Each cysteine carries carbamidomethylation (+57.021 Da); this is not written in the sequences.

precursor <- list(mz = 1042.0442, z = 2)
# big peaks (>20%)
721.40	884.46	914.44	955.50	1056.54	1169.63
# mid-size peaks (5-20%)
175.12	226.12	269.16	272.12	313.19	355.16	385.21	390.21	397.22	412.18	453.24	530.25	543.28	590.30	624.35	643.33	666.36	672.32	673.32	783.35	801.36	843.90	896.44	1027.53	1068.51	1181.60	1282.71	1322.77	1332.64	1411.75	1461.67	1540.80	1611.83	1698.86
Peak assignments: 721.40 is y6; 884.46 is y7; 1056.54 is y9; 955.50 is y8; 1169.63 is y10; 914.44 is b9; 272.12 is b3; 801.36 is b8; 1282.71 is y11; 269.16 is y2; 1411.75 is y12; 896.44 is b9-H2O; 1698.86 is y15; 1540.80 is y13; 590.30 is int(PNLQH); 453.24 is int(PNLQ); 1027.53 is b10; 783.35 is b8-H2O; 397.22 is y3; 672.32 is b7; 1611.83 is y14; 1181.60 is b12-H2O; 624.35 is y5; 385.21 is b4; 543.28 is b6
Best candidate: GDVLSAEELLTAYPNLQHL - probable, 90%
Modifications: none
Explained intensity: 79%
Bond coverage: 14 of 18
Neutral mass: 2082.074 Da

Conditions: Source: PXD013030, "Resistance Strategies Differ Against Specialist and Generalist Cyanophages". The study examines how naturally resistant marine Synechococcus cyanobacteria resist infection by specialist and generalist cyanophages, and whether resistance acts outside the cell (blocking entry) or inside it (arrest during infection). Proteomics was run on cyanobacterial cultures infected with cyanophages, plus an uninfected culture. The sample: organism: Synechococcus; treatment: cyanophage infection. Proteolysis was carried out with trypsin. The mass spectrometer used was Q Exactive, with HCD as the fragmentation method.